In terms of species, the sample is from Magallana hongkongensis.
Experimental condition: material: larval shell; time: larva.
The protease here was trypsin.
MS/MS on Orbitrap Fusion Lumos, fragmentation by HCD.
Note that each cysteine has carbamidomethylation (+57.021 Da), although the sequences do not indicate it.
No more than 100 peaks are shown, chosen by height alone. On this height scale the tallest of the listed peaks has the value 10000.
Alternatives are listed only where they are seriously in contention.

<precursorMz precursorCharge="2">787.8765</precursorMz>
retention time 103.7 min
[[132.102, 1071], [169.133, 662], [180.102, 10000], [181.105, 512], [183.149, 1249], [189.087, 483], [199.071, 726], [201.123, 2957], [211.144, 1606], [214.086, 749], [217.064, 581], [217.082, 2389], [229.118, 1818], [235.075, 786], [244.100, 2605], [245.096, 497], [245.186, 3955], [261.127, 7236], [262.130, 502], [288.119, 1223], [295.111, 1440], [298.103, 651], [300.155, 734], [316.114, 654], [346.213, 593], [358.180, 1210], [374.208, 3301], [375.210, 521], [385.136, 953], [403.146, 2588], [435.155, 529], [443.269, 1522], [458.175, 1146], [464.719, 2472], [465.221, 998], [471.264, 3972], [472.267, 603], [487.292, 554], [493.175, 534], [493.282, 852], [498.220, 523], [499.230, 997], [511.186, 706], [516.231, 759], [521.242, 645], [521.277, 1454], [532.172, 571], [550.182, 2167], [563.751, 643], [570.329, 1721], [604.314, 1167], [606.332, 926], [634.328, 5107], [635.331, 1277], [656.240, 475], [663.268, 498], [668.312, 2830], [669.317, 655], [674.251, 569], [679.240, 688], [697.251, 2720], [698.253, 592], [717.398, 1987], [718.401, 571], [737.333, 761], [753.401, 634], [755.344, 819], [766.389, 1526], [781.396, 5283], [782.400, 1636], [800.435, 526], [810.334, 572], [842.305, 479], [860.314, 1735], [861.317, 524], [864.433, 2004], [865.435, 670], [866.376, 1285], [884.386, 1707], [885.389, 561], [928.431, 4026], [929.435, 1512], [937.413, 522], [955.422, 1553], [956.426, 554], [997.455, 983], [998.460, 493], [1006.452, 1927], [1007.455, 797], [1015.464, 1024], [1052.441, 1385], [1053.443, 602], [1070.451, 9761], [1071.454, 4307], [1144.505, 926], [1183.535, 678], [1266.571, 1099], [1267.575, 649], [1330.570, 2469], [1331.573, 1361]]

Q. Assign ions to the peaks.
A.
y1: 132.102
y2: 245.186
b2: 261.127
b2 isotope: 262.130
internal-SEA: 288.119
internal-EAD-H2O: 298.103
internal-ADL: 300.155
internal-EAD: 316.114
b3: 358.180
internal-PLY: 374.208
internal-PLY isotope: 375.210
internal-SEAD: 403.146
internal-M(ox)SEA: 435.155
a4: 443.269
internal-YFM(ox): 458.175
b4: 471.264
b4 isotope: 472.267
internal-FM(ox)SE: 511.186
internal-M(ox)PLY: 521.242
internal-PLYF: 521.277
b5-CH4SO: 570.329
a5: 606.332
b5: 634.328
b5 isotope: 635.331
internal-PLYFM(ox): 668.312
internal-PLYFM(ox) isotope: 669.317
b6-CH4SO: 717.398
b6-CH4SO isotope: 718.401
a6: 753.401
internal-PLYFM(ox)S: 755.344
b6: 781.396
b6 isotope: 782.400
b7-CH4SO: 864.433
b7-CH4SO isotope: 865.435
b7: 928.431
b7 isotope: 929.435
b8-H2O: 997.455
b8-H2O isotope: 998.460
b8: 1015.464
b9: 1144.505
b11-CH4SO: 1266.571
b11-CH4SO isotope: 1267.575
b11: 1330.570
b11 isotope: 1331.573

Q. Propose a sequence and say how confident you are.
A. LM(ox)PLYFM(ox)SEADLL
Est. probability: 0.99

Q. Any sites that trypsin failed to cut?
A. No missed sites.